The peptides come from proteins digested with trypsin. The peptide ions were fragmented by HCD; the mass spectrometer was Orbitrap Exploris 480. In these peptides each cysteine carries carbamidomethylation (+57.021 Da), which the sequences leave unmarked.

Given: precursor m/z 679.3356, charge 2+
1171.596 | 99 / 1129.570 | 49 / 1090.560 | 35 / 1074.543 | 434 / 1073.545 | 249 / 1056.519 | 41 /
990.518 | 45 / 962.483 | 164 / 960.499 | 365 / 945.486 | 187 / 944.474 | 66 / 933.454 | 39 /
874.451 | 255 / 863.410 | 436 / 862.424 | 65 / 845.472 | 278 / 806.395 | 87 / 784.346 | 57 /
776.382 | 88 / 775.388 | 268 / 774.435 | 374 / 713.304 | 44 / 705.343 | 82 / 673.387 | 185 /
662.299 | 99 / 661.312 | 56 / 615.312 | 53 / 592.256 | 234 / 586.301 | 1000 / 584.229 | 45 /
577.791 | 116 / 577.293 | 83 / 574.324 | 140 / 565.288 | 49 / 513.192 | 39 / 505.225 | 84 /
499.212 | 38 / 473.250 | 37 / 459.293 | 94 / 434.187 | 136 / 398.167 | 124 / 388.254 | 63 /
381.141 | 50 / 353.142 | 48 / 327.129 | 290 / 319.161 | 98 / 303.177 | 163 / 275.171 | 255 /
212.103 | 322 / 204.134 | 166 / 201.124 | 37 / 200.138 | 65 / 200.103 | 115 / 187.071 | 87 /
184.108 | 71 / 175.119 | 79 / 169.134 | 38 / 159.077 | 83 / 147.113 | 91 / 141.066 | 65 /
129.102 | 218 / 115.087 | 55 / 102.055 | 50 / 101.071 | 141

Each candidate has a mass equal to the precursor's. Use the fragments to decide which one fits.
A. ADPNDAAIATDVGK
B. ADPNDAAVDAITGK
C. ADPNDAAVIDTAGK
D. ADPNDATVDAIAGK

D (ADPNDATVDAIAGK). Count the b and y ions that match: 12 for A, 12 for B, 13 for C and 18 for D.

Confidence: 0.99
Assigned peaks: 129.102 = y(1)-H2O; 147.113 = y(1); 159.077 = a(2); 184.108 = PN-CO internal; 187.071 = b(2); 201.124 = TV internal; 204.134 = y(2); 212.103 = PN internal; 275.171 = y(3); 327.129 = DPN internal; 381.141 = b(4)-NH3; 388.254 = y(4); 398.167 = b(4); 459.293 = y(5); 499.212 = PNDAT internal; 513.192 = b(5); 574.324 = y(6); 577.293 = y(12)-H2O 2+; 577.791 = y(12)-NH3 2+; 584.229 = b(6); 586.301 = y(12) 2+; 673.387 = y(7); 774.435 = y(8); 784.346 = b(8); 845.472 = y(9); 960.499 = y(10); 1074.543 = y(11); 1171.596 = y(12)
Probably co-isolated: KISTSEEVAQVGTISANGDK (3+), giving 319.161 = y(3); 775.388 = b(7); 862.424 = y(9); 874.451 = b(8); 945.486 = b(9); 1073.545 = b(10)